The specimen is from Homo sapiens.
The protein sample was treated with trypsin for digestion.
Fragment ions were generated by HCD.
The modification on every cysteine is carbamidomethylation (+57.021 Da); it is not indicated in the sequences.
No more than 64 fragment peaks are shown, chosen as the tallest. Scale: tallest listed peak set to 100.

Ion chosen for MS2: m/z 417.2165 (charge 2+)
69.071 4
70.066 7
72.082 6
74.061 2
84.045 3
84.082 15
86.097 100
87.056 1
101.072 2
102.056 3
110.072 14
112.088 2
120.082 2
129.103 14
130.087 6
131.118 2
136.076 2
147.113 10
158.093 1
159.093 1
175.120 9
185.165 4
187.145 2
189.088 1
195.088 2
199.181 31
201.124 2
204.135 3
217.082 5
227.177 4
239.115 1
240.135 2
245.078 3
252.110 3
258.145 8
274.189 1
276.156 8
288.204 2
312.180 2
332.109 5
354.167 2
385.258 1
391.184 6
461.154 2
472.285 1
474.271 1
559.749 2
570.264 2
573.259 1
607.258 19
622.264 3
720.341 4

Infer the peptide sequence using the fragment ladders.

Neutral precursor mass: 832.418 Da, from m/z 417.2165 at charge 2+.

y series | from C-terminus | start H2O + H+ (19.018):
y1 147.113: +128.095 = K
y2 276.156: +129.043 = E
y3 391.184: +115.028 = D
y5 607.258: +216.074 = tentatively D + T, or E + S, order unknown
y6 720.341: +113.083 = L/I
MH+ - last y ion: 113.08 = L/I

Combined: LL<216.074>DEK. These steps give only the mass of each gap. Each L may be isoleucine.

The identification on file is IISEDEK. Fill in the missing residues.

216.074: SE, 216.075 by calculation
Calculated mass 832.418 Da; observed 832.418 Da.

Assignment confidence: 98%
Annotation: Imm-E-H2O = 84.045, Imm-K-NH3 = 84.082, Imm-L/I = 86.097, Imm-E = 102.056, y1-H2O = 129.103, y1-NH3 = 130.087, y1 = 147.113, internal SE-CO = 189.088, a2 = 199.181, internal IS = 201.124, internal SE = 217.082, b2 = 227.177, internal ED = 245.078, y2-H2O = 258.145, y2 = 276.156, internal SED = 332.109, y3 = 391.184, internal SEDE = 461.154, y5 = 607.258, y6 = 720.341